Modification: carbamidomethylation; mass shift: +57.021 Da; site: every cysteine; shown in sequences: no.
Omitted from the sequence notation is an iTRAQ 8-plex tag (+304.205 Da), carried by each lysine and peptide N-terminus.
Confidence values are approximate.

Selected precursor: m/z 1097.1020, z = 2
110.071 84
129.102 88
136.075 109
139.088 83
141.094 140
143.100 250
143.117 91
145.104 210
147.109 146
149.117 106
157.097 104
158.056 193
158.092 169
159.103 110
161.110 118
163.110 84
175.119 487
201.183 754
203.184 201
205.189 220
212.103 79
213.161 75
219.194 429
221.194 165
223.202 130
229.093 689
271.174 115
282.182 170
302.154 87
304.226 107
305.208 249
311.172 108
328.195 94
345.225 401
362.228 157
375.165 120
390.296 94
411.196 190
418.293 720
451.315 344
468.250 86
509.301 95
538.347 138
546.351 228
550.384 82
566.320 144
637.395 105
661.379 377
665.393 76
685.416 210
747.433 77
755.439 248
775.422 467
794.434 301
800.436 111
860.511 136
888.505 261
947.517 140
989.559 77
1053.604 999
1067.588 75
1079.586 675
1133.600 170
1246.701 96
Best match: LQDNITSGIFDFSK
Estimated probability: 99%
PTMs: only the fixed ones
Explained intensity: 26%
Bonds covered: 12 of 13
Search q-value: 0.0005
Precursor neutral mass: 2192.189 Da
Order not shown by the fragments: S7-G8
Explained peaks:
- 390.296: a1
- 418.293: b1
- 451.315: y1
- 538.347: y2
- 546.351: b2
- 661.379: b3
- 685.416: y3
- 775.422: b4
- 800.436: y4
- 860.511: a5
- 888.505: b5
- 947.517: y5
- 989.559: b6
- 1133.600: b8
- 1246.701: b9

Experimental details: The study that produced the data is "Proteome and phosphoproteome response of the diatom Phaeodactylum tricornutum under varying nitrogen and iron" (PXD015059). Sample species: Phaeodactylum tricornutum. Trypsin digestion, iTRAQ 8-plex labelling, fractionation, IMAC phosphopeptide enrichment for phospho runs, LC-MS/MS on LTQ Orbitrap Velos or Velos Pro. Experimental condition: material: cells. The protease here was trypsin. Tandem mass spectra were obtained on LTQ Orbitrap Velos.